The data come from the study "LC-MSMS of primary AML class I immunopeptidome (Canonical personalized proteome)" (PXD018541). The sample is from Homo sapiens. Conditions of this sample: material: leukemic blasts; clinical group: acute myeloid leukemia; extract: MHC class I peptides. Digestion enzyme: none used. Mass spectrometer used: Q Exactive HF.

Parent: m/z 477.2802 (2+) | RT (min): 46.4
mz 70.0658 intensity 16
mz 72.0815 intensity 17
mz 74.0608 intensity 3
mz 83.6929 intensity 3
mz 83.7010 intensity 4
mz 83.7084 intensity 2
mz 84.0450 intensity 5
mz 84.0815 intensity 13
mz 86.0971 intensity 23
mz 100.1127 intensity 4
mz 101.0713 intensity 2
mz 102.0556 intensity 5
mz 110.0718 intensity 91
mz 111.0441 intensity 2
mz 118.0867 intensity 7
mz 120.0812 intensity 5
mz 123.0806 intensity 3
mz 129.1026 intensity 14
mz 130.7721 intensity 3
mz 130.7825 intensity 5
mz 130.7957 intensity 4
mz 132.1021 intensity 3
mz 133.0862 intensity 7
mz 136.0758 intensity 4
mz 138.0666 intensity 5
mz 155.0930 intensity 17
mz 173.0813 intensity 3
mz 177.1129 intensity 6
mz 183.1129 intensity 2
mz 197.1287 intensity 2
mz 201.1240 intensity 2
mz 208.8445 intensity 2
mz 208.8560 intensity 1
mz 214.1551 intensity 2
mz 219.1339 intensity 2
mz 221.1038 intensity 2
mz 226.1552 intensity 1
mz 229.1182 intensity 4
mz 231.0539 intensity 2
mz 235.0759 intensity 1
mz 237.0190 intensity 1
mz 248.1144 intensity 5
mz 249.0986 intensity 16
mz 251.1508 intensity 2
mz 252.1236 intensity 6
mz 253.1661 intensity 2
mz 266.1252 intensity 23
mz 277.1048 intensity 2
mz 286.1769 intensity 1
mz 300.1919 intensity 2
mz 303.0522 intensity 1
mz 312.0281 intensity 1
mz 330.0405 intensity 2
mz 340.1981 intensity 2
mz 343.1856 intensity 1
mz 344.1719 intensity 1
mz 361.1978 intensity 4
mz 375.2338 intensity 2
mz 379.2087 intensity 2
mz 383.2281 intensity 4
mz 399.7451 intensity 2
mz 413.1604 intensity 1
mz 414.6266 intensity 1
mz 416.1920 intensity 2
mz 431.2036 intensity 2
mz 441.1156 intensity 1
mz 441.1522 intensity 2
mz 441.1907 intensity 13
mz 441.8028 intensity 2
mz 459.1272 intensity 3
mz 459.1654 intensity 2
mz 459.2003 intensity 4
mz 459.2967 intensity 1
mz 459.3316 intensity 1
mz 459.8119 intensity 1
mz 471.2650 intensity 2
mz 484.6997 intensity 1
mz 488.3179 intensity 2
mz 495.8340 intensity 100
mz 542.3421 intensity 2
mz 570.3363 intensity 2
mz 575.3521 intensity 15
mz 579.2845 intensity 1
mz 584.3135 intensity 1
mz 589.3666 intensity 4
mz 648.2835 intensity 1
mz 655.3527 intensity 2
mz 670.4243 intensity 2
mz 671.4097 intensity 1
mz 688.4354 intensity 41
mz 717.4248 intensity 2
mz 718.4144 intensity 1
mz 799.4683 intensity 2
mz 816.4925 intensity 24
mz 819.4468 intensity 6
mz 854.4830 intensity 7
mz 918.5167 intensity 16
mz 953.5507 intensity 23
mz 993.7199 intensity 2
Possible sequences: {"HQLSLRTV": 0.99}
Molecular formula: C41H72N14O12 | Theoretical neutral mass: 952.5454 Da | Intensity explained: 47% | Bonds covered: 7 of 7 | From protein: Nucleophosmin (NPM1, P06748) | Location: 40-47
What each peak is: 110.0718 = imm H, 688.4354 = y6, 816.4925 = y7, 266.1252 = b2, 953.5507 = parent, 86.0971 = imm L/I, 72.0815 = imm V, 249.0986 = b2-NH3, 575.3521 = y5, 118.0867 = y1, 819.4468 = b7-NH3, 248.1144 = b2-H2O, 84.0450 = imm Q-NH3, 361.1978 = b3-H2O, 74.0608 = imm T, 375.2338 = y3, 379.2087 = b3, 799.4683 = y7-NH3, 101.0713 = imm Q, 488.3179 = y4, 219.1339 = y2, 399.7451 = y7-H2O++, 670.4243 = y6-H2O, 201.1240 = y2-H2O, 671.4097 = y6-NH3